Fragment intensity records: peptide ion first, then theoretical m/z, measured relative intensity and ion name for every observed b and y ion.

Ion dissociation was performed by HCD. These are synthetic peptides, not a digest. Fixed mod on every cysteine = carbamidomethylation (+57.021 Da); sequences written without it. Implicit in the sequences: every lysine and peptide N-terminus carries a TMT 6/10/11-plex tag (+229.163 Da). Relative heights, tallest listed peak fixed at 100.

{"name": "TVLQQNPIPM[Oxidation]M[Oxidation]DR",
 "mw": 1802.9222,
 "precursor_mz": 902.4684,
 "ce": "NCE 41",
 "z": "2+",
 "x": [175.1190, 290.1459, 331.2179, 430.2863, 437.1813, 543.3704, 671.4290, 799.4875, 913.5305, 1010.5832, 1123.6672],
 "rel_int": [75.0, 20.0, 95.0, 100.0, 2.0, 76.0, 66.0, 44.0, 64.0, 10.0, 8.0],
 "annotation": ["y1", "y2", "b1", "b2", "y3", "b3", "b4", "b5", "b6", "b7", "b8"]}

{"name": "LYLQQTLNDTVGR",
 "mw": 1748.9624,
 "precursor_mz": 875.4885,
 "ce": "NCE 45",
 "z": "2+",
 "x": [175.1190, 232.1404, 331.2088, 343.2543, 432.2565, 506.3176, 547.2834, 619.4017, 661.3264, 747.4603, 774.4105, 875.5188, 976.5665, 1003.5167, 1131.5753, 1244.6593, 1407.7227],
 "rel_int": [36.0, 13.0, 10.0, 100.0, 55.0, 67.0, 6.0, 34.0, 4.0, 23.0, 4.0, 11.0, 3.0, 2.0, 1.0, 1.0, 2.0],
 "annotation": ["y1", "y2", "y3", "b1", "y4", "b2", "y5", "b3", "y6", "b4", "y7", "b5", "b6", "y9", "y10", "y11", "y12"]}

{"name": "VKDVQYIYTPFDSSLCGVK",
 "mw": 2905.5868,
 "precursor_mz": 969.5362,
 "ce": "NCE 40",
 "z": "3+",
 "x": [329.2386, 343.7519, 376.2757, 401.2654, 450.7996, 475.3441, 514.8289, 532.3656, 596.3605, 652.9026, 686.4965, 692.3962, 734.4342, 784.9581, 801.5234, 805.4803, 892.5123, 900.5919, 979.5444, 1028.6505, 1094.5713, 1191.7137, 1241.6398, 1304.7979, 1338.6925, 1439.7402, 1467.8612, 1602.8035],
 "rel_int": [11.0, 2.0, 42.0, 64.0, 19.0, 9.0, 100.0, 27.0, 75.0, 24.0, 5.0, 30.0, 7.0, 2.0, 26.0, 10.0, 9.0, 10.0, 14.0, 25.0, 8.0, 17.0, 4.0, 7.0, 12.0, 2.0, 3.0, 1.0],
 "annotation": ["b1", "b2++", "y1", "b3++", "b4++", "y2", "b5++", "y3", "b6++", "b7++", "b2", "y4", "b8++", "b9++", "b3", "y5", "y6", "b4", "y7", "b5", "y8", "b6", "y9", "b7", "y10", "y11", "b8", "y12"]}

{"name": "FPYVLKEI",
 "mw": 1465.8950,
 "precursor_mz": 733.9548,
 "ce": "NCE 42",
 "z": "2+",
 "x": [132.1019, 377.2386, 474.2914, 603.8862, 618.4024, 637.3547, 668.4075, 731.4865, 736.4232, 830.5549, 849.5072, 993.6182, 1090.6710],
 "rel_int": [1.0, 100.0, 9.0, 5.0, 46.0, 32.0, 2.0, 36.0, 25.0, 39.0, 12.0, 10.0, 51.0],
 "annotation": ["y1", "b1", "b2", "b6++", "y3", "b3", "b7++", "y4", "b4", "y5", "b5", "y6", "y7"]}

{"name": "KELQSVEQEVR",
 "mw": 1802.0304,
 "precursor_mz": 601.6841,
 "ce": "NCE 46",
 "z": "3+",
 "x": [175.1190, 274.1874, 294.2177, 358.7390, 403.2299, 415.2810, 479.3103, 522.8263, 531.2885, 572.3605, 587.4281, 636.8818, 660.3311, 700.9111, 716.4707, 759.3995, 829.5547, 846.4316, 957.6133, 974.4902, 1044.6454, 1087.5742, 1216.6168, 1272.7563],
 "rel_int": [84.0, 100.0, 13.0, 66.0, 8.0, 45.0, 86.0, 98.0, 45.0, 21.0, 12.0, 45.0, 21.0, 10.0, 15.0, 17.0, 9.0, 34.0, 12.0, 21.0, 15.0, 35.0, 28.0, 10.0],
 "annotation": ["y1", "y2", "b1++", "b2++", "y3", "b3++", "b4++", "b5++", "y4", "b6++", "b1", "b7++", "y5", "b8++", "b2", "y6", "b3", "y7", "b4", "y8", "b5", "y9", "y10", "b7"]}

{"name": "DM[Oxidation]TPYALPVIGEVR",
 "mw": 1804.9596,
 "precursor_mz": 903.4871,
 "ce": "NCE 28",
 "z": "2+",
 "x": [175.1190, 274.1874, 345.1971, 460.2514, 492.2325, 573.3355, 593.2802, 769.4567, 853.3963, 924.4334, 953.5778, 1037.5175, 1213.6940, 1233.6387, 1314.7416, 1346.7228, 1461.7770, 1532.7867],
 "rel_int": [35.0, 71.0, 55.0, 13.0, 20.0, 9.0, 47.0, 54.0, 8.0, 21.0, 17.0, 45.0, 100.0, 12.0, 12.0, 11.0, 7.0, 10.0],
 "annotation": ["y1", "y2", "b1", "y4", "b2", "y5", "b3", "y7", "b5", "b6", "y9", "b7", "y11", "b9", "y12", "b10", "y13", "b12"]}

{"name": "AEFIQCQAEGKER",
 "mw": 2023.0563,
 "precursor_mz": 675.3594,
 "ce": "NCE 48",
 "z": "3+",
 "x": [175.1190, 301.2073, 304.1616, 359.7241, 430.2499, 577.3184, 690.4024, 718.4409, 818.4610, 847.4835, 918.5206, 978.4916, 1206.6099, 1334.6685],
 "rel_int": [51.0, 37.0, 5.0, 5.0, 100.0, 65.0, 19.0, 6.0, 7.0, 1.0, 3.0, 1.0, 2.0, 1.0],
 "annotation": ["y1", "b1", "y2", "y4++", "b2", "b3", "b4", "y4", "b5", "y5", "y6", "b6", "y8", "y9"]}

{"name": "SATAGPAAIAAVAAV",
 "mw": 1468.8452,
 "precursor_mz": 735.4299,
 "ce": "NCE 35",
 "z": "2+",
 "x": [189.1234, 489.2870, 560.3242, 617.3456, 785.4355, 856.4726, 969.5566, 1040.5938, 1111.6309],
 "rel_int": [3.2, 3.2, 9.7, 22.6, 22.6, 100.0, 12.9, 9.7, 9.7],
 "annotation": ["y2", "b3", "b4", "b5", "b7", "b8", "b9", "b10", "b11"]}

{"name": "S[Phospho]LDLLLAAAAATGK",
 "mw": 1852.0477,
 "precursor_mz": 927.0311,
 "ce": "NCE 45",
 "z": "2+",
 "x": [376.2757, 397.1686, 433.2972, 534.3448, 605.3820, 625.2796, 672.4084, 676.4191, 738.3636, 747.4562, 818.4933, 851.4477, 889.5305, 1002.6145],
 "rel_int": [100.0, 27.0, 74.0, 55.0, 40.0, 39.0, 12.0, 37.0, 19.0, 27.0, 25.0, 16.0, 26.0, 19.0],
 "annotation": ["y1", "b1", "y2", "y3", "y4", "b3", "y12++", "y5", "b4", "y6", "y7", "b5", "y8", "y9"]}

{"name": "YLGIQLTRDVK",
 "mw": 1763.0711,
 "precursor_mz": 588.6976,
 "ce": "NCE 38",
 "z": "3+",
 "x": [373.7397, 376.2757, 393.2336, 424.2636, 475.3441, 480.8056, 506.3176, 544.8349, 563.3391, 587.8609, 590.3711, 601.3770, 629.8876, 645.3744, 676.4232, 686.4297, 694.9086, 804.4817, 917.5658, 1018.6135, 1088.6625],
 "rel_int": [2.0, 24.0, 19.0, 3.0, 26.0, 2.0, 10.0, 3.0, 32.0, 7.0, 22.0, 2.0, 15.0, 17.0, 23.0, 23.0, 3.0, 100.0, 4.0, 1.0, 1.0],
 "annotation": ["y4++", "y1", "b1", "y5++", "y2", "y6++", "b2", "y7++", "b3", "b8++", "y3", "y8++", "y9++", "b9++", "b4", "y10++", "b10++", "b5", "b6", "b7", "y7"]}

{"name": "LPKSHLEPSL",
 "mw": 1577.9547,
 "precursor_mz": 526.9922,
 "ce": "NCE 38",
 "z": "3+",
 "x": [110.0706, 132.1019, 219.1339, 316.1867, 343.2543, 399.2861, 442.8021, 511.3316, 567.8736, 632.3949],
 "rel_int": [10.0, 3.0, 18.0, 41.0, 15.0, 7.0, 31.0, 100.0, 29.0, 59.0],
 "annotation": ["immonium H", "y1", "y2", "y3", "b1", "b3++", "b4++", "b5++", "b6++", "b7++"]}

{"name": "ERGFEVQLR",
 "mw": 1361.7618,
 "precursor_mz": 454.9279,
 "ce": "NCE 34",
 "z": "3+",
 "x": [175.1190, 258.1606, 286.6713, 288.2030, 359.2128, 360.2055, 396.2242, 416.2616, 424.7268, 474.2610, 502.7854, 515.3300, 538.2903, 594.8323, 644.3726, 791.4410, 848.4625, 947.5148, 1075.5734],
 "rel_int": [54.0, 23.0, 7.0, 12.0, 5.0, 5.0, 1.0, 37.0, 59.0, 39.0, 12.0, 53.0, 100.0, 26.0, 23.0, 6.0, 14.0, 3.0, 4.0],
 "annotation": ["y1", "b2++", "b3++", "y2", "b1", "b4++", "y6++", "y3", "b5++", "b6++", "y8++", "y4", "b7++", "b8++", "y5", "y6", "y7", "b6", "b7"]}